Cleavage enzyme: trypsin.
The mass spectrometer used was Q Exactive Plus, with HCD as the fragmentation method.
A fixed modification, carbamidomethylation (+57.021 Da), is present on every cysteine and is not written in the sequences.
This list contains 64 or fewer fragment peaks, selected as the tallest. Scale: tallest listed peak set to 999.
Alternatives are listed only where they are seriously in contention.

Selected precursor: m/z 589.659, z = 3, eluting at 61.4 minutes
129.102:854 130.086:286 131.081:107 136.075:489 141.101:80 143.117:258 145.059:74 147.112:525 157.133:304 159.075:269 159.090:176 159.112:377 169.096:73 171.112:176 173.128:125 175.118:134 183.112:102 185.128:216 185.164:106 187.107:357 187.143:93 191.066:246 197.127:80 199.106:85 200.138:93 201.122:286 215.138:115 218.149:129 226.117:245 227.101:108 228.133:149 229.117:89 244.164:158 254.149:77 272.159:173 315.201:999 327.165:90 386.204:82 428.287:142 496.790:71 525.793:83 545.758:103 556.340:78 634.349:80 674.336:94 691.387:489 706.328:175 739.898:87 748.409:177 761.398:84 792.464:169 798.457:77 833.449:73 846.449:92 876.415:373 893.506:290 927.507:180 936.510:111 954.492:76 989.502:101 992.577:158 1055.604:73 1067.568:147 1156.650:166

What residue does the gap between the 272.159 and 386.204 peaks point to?
Delta = 114.045; match: asparagine (N) (residue mass 114.043).

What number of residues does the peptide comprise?
It contains 16 residues.

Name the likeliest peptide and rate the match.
{"TGINPQTKEEIQIPAK": "99%"}

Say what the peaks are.
y1-H2O+	129.102
y1-NH3+	130.086
a2+	131.081
y1+	147.112
b2+	159.075
y2-H2O+	200.138
y2-NH3+	201.122
y2+	218.149
a3+	244.164
b3-H2O+	254.149
b3+	272.159
y3+	315.201
internal PQT	327.165
b4+	386.204
y4+	428.287
y5+	556.340
y11-NH3++	634.349
y12++	691.387
y13-NH3++	739.898
y13++	748.409
y7+	798.457
y15++	833.449
y8+	927.507
y9+	1055.604
y10+	1156.650

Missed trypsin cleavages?
The count is 1, after K8.

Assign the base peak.
m/z 315.201 is identified as y3+, representing the last 3 residues (PAK), charge 1+.